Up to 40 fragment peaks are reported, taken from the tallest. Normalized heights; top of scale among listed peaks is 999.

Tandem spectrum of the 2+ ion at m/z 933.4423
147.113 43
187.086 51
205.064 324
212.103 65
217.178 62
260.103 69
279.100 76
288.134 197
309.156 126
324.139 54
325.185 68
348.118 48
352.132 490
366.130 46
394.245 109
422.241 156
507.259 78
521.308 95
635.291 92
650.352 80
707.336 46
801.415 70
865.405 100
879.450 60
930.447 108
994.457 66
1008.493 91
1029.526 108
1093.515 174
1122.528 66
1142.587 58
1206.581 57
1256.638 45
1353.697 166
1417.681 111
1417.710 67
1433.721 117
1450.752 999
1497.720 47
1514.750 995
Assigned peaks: 1450.75 [y14-CH4SO], 1514.75 [y14], 352.13 [b3], 205.06 [b2], 288.13 [b3-CH4SO], 1093.52 [y10], 1353.70 [y13-CH4SO], 422.24 [internal PPNI], 309.16 [internal PPN], 930.45 [y9-CH4SO], 1029.53 [y10-CH4SO], 865.41 [y8], 521.31 [internal PPNIV], 650.35 [internal PPNIVE], 507.26 [y4], 801.42 [y8-CH4SO], 325.19 [internal PNI], 1417.71 [y13], 994.46 [y9], 212.10 [internal PN], 324.14 [a3], 1497.72 [y14-NH3], 707.34 [y6], 147.11 [y1]
Rank 1: M(+15.99)GFPPNIVESAAENM(+15.99)VK
Chance of being right: 0.99
PTMs: oxidation on M1 and oxidation on M15
Bond coverage: 9 of 16
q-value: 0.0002
Protein match: Succinate--CoA ligase [ADP-forming] subunit beta, mitochondrial (SUCLA2, Q9P2R7)
Protein positions: 226-242
Measured neutral mass: 1864.870 Da

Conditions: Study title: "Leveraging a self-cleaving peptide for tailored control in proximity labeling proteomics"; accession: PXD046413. The sample was obtained from Homo sapiens. The enzyme used for digestion was trypsin. Instrument | Q Exactive HF. Multiply charged fragments may be listed at their singly charged m/z, since the data were charge-deconvoluted.